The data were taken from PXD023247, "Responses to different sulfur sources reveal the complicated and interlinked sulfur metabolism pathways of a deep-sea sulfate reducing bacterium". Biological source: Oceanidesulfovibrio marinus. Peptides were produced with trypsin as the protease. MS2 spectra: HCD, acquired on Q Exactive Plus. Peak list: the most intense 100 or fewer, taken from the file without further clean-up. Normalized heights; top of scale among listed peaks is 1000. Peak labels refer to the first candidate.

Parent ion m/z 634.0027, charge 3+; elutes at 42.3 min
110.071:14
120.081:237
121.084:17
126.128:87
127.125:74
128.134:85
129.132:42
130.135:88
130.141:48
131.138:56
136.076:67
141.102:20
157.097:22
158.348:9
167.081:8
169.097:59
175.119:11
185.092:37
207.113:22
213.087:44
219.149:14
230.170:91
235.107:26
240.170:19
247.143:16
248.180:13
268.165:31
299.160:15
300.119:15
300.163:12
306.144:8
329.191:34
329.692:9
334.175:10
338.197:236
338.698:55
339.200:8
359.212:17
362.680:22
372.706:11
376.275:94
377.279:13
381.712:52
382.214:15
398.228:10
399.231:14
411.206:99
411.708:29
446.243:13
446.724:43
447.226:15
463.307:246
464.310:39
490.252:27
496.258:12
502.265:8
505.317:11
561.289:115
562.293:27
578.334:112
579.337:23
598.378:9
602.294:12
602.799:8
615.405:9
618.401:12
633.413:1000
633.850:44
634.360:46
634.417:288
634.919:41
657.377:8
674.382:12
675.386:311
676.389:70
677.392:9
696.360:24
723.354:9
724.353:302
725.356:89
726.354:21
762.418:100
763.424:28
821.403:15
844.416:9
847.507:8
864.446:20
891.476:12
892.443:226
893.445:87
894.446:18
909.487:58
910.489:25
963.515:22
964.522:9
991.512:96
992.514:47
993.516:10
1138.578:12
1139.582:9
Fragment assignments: 376.275 (y_1); 463.307 (y_2); 578.334 (y_3); 675.386 (y_4); 338.197 (y_4++); 762.418 (y_5); 381.712 (y_5++); 909.487 (y_6); 359.212 (b_1); 490.252 (b_2); 561.289 (b_3); 724.353 (b_4); 821.403 (b_5); 892.443 (b_6); 991.512 (b_7); 1138.578 (b_8); 657.377 (y_4-H2O); 329.191 (y_4-H2O++); 372.706 (y_5-H2O++); 891.476 (y_6-H2O); 446.243 (y_6-H2O++); 696.360 (a_4); 864.446 (a_6); 963.515 (a_7); 141.102 (internal-PA-CO); 157.097 (internal-SP-CO); 167.081 (internal-SP-H2O); 169.097 (internal-PA); 185.092 (internal-SP); 207.113 (internal-AY-CO); 213.087 (internal-PD); 219.149 (internal-VF-CO); 235.107 (internal-AY); 247.143 (internal-VF); 268.165 (internal-PAV); 300.119 (internal-SPD); 334.175 (internal-VFS); 502.265 (internal-PAVFS); 120.081 (imm(F)); 136.076 (imm(Y)); 230.170 (intact tag); 126.128 (reporter); 127.125 (reporter); 128.134 (reporter); 129.132 (reporter); 130.135 (reporter); 130.141 (reporter); 131.138 (reporter); 121.084 (imm(F) 13C); 329.692 (y_4-H2O++ 13C); 338.698 (y_4++ 13C); 339.200 (y_4++ 13C2); 377.279 (y_1 13C); 382.214 (y_5++ 13C); 464.310 (y_2 13C); 562.293 (b_3 13C); 579.337 (y_3 13C); 676.389 (y_4 13C); 677.392 (y_4 13C2); 725.356 (b_4 13C); 726.354 (b_4 13C2); 763.424 (y_5 13C); 893.445 (b_6 13C); 894.446 (b_6 13C2); 910.489 (y_6 13C); 964.522 (a_7 13C); 992.514 (b_7 13C); 993.516 (b_7 13C2); 1139.582 (b_8 13C)
Possible identities:
  [TMT6plex]-EMAYPAVFSPDSK[TMT6plex]: very strong
Mods: a TMT 6/10/11-plex tag on the N-terminus and a TMT 6/10/11-plex tag on K13; Elemental formula: C81[13C]8H136N16[15N]2O25S; Mass error: +0.5 ppm; Backbone bonds with an ion: 12 of 12; Peptide ends: one end was not made by the enzyme